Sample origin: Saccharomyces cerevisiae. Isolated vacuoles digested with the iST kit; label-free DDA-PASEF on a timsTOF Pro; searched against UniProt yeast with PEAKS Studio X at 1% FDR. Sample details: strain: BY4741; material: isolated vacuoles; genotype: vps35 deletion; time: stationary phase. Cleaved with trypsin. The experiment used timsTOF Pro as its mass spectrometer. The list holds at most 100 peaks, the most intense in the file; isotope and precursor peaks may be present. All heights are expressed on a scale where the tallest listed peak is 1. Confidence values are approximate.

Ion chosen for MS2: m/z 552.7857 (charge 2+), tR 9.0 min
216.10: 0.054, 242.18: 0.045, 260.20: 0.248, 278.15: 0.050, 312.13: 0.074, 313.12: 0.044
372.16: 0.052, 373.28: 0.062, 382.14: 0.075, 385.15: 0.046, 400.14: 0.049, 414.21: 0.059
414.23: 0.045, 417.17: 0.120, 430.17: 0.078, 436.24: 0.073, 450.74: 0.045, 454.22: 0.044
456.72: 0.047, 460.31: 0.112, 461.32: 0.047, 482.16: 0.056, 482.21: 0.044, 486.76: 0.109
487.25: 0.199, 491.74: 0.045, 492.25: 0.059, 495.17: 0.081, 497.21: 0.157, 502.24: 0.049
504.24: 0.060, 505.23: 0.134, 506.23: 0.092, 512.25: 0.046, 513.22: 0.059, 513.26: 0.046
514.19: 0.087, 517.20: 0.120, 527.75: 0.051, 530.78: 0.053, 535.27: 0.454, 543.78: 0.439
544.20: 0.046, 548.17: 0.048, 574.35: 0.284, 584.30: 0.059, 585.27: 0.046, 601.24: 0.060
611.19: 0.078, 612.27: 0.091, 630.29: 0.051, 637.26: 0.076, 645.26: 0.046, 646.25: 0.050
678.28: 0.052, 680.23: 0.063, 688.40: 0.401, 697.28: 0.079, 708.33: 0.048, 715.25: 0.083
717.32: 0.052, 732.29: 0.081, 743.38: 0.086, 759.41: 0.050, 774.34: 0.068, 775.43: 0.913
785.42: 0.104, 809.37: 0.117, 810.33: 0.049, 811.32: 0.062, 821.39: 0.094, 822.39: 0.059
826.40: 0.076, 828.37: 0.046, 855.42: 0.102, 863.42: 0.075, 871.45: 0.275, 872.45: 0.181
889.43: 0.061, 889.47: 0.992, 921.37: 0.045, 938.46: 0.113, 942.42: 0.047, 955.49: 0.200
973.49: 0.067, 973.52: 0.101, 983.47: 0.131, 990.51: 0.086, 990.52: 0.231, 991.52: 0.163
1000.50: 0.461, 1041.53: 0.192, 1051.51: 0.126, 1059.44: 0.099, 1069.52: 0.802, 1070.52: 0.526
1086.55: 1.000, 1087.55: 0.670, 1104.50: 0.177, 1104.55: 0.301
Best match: NTNSNNSILK
Match probability: 0.99
Modifications: none; Calculated monoisotopic mass: 1103.5571 Da; Precursor mass error: -0.2 ppm; Cleavages seen: 8 of 9; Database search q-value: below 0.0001; Protein's organism: Saccharomyces cerevisiae
Ion assignments: 216.10 b2, 242.18 y2-H2O, 260.20 y2, 312.13 b3-H2O, 313.12 b3-NH3, 373.28 y3, 400.14 b4-NH3, 417.17 b4, 430.17 NSNN internal, 436.24 y8-H2O^2, 460.31 y4, 461.32 y4 isotope, 486.76 y9-H2O^2, 487.25 y9-NH3^2, 514.19 b5-NH3, 543.78 parent-H2O^2, 574.35 y5, 645.26 b6, 688.40 y6, 715.25 b7-NH3, 732.29 b7, 775.43 y7, 871.45 y8-H2O, 889.47 y8, 973.49 y9-NH3, 990.52 y9, 991.52 y9 isotope